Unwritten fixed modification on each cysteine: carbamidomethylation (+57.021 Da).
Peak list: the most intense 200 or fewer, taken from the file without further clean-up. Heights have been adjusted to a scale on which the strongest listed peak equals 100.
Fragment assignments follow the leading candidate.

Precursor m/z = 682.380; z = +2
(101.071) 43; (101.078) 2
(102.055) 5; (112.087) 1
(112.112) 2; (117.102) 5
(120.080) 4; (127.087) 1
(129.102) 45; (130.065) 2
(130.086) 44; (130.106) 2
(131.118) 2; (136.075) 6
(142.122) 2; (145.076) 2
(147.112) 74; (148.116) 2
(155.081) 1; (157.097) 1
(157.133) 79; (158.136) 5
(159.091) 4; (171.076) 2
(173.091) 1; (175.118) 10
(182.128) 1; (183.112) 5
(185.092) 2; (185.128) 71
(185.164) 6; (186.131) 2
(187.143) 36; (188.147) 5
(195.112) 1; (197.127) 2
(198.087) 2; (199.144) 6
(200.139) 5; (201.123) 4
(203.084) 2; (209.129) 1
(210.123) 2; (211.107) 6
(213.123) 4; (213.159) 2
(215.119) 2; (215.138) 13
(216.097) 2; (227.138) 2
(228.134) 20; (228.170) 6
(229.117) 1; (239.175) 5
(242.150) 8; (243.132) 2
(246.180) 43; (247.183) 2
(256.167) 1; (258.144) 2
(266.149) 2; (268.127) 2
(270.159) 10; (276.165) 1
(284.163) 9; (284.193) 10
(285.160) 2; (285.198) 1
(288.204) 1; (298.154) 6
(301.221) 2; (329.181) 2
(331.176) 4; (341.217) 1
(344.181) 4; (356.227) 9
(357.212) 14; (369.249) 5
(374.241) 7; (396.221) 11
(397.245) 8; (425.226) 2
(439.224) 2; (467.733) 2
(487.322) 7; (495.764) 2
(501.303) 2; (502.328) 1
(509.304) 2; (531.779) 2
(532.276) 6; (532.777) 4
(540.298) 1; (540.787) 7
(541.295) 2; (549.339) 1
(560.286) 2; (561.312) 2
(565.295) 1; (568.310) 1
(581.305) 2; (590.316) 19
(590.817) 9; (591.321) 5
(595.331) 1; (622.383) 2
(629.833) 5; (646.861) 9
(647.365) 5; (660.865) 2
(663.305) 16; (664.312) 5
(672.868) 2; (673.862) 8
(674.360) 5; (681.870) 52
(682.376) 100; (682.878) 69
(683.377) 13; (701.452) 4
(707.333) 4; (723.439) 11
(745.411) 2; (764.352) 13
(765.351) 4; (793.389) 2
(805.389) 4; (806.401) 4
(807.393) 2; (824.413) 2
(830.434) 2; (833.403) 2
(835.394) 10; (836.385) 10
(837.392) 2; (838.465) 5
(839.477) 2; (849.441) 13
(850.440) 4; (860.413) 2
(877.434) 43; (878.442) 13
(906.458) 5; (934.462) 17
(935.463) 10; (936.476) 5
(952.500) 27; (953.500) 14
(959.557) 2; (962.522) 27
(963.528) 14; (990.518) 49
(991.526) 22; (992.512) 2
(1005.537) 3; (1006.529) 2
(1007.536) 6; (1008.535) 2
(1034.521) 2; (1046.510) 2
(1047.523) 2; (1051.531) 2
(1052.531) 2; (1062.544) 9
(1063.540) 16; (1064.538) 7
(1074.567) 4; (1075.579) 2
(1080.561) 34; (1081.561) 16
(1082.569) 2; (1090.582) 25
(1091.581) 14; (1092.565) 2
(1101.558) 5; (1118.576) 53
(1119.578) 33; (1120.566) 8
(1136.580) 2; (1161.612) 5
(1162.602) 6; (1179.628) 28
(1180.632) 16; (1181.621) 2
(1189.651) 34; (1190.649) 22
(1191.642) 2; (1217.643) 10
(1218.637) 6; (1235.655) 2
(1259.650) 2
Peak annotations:
| m/z | ion |
|---|---|
| 101.071 | immonium Q |
| 129.102 | y1-H2O |
| 130.086 | y1-NH3 |
| 130.106 | y1-H2O isotope |
| 147.112 | y1 |
| 148.116 | y1 isotope |
| 157.133 | a2 |
| 158.136 | a2 isotope |
| 185.128 | b2 |
| 185.164 | internal LV-CO |
| 186.131 | b2 isotope |
| 187.143 | internal TL-CO |
| 188.147 | internal TL-CO isotope |
| 197.127 | internal TL-H2O |
| 200.139 | internal VQ-CO |
| 213.159 | internal LV |
| 215.138 | internal TL |
| 228.134 | internal VQ |
| 228.170 | y2-H2O |
| 242.150 | internal LQ |
| 246.180 | y2 |
| 247.183 | y2 isotope |
| 284.193 | b3 |
| 285.198 | b3 isotope |
| 341.217 | internal LVQ |
| 356.227 | y3-H2O |
| 357.212 | y3-NH3 |
| 374.241 | y3 |
| 487.322 | y4 |
| 531.779 | y9-H2O++ |
| 532.276 | y9-NH3++ |
| 532.777 | y9-NH3++ isotope |
| 540.787 | y9++ |
| 590.316 | y10++ |
| 590.817 | y10++ isotope |
| 591.321 | y10++ 2nd isotope |
| 646.861 | y11++ |
| 647.365 | y11++ isotope |
| 663.305 | b6 |
| 664.312 | b6 isotope |
| 673.862 | p-NH3++ |
| 674.360 | p-NH3++ isotope |
| 682.376 | p++ |
| 682.878 | p++ isotope |
| 683.377 | p++ 2nd isotope |
| 701.452 | y6 |
| 764.352 | b7 |
| 765.351 | b7 isotope |
| 838.465 | y7 |
| 849.441 | a8 |
| 850.440 | a8 isotope |
| 860.413 | b8-NH3 |
| 877.434 | b8 |
| 878.442 | b8 isotope |
| 952.500 | y8 |
| 953.500 | y8 isotope |
| 962.522 | a9 |
| 963.528 | a9 isotope |
| 990.518 | b9 |
| 991.526 | b9 isotope |
| 1062.544 | y9-H2O |
| 1063.540 | y9-NH3 |
| 1064.538 | y9-NH3 isotope |
| 1080.561 | y9 |
| 1081.561 | y9 isotope |
| 1082.569 | y9 2nd isotope |
| 1090.582 | a10 |
| 1091.581 | a10 isotope |
| 1101.558 | b10-NH3 |
| 1118.576 | b10 |
| 1119.578 | b10 isotope |
| 1161.612 | y10-H2O |
| 1162.602 | y10-NH3 |
| 1179.628 | y10 |
| 1180.632 | y10 isotope |
| 1189.651 | a11 |
| 1190.649 | a11 isotope |
| 1191.642 | a11 2nd isotope |
| 1217.643 | b11 |
| 1218.637 | b11 isotope |
Putative IDs:
1. ALVQNDTLLQVK and a sodium ion in place of a proton (+21.982 Da), position not fixed by the fragments: 90%
Protein: Histone H1.10 (H1-10, Q92522)
Residues: 95-106
Protein's organism: Homo sapiens

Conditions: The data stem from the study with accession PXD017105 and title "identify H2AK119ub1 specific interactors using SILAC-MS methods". The sample originates from Homo sapiens. Conditions of this sample: strain: HEK293T; material: nuclear extract pull-down; extract: mononucleosome pull-down, in-gel digest; bait: H2AK119ub1 mononucleosome and unmodified H2A mononucleosome mixed. Proteolytic enzyme: trypsin. MS instrument: Q Exactive | fragmentation: HCD.